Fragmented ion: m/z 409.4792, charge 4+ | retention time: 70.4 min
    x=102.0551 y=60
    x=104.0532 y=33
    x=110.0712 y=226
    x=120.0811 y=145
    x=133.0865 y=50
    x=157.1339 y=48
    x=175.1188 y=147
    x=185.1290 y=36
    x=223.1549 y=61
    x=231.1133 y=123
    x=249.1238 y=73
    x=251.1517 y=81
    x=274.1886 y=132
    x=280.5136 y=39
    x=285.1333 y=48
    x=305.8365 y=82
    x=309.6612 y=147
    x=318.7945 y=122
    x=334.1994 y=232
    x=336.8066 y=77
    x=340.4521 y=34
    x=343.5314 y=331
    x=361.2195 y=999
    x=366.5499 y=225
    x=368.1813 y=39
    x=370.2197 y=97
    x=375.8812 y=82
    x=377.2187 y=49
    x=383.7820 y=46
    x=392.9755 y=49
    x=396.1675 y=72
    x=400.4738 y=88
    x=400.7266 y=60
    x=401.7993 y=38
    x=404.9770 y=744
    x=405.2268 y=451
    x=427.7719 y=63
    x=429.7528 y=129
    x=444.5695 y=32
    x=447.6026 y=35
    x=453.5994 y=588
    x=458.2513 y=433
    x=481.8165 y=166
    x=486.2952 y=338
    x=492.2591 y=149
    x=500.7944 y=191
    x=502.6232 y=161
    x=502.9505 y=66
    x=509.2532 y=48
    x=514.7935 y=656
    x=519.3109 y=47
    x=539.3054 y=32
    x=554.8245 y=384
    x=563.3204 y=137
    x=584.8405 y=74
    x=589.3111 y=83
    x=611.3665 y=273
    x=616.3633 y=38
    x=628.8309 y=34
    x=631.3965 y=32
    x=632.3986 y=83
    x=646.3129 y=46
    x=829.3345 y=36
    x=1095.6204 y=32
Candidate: EFHLHLRLPMSVR [0.99]
Precursor mass error: +0.1 ppm | Share of listed intensity explained: 71% | Backbone bonds with an ion: 11 of 12 | Measured neutral mass: 1633.888 Da | Residues the ladder does not order: R7-L8
Labelled peaks: 361.2195 = y3, 404.9770 = parent-H2O++++, 514.7935 = b8-H2O++, 453.5994 = y11+++, 405.2268 = parent-NH3++++, 458.2513 = b7-H2O++, 554.8245 = y9++, 486.2952 = y8++, 611.3665 = y10++, 110.0712 = immonium H, 502.6232 = y12+++, 492.2591 = y4, 175.1188 = y1, 120.0811 = immonium F, 563.3204 = b9-H2O++, 274.1886 = y2, 429.7528 = y7++, 370.2197 = y9+++, 589.3111 = y5, 251.1517 = int HL, 249.1238 = a2, 396.1675 = b3-H2O, 223.1549 = int HL-CO, 102.0551 = a1, 377.2187 = y12++++, 285.1333 = int FH, 509.2532 = b4-H2O, 646.3129 = b5-H2O, 340.4521 = y11++++, 104.0532 = immonium M

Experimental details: Organism: Homo sapiens. Proteins were cut into peptides with trypsin. The data were collected using HCD fragmentation.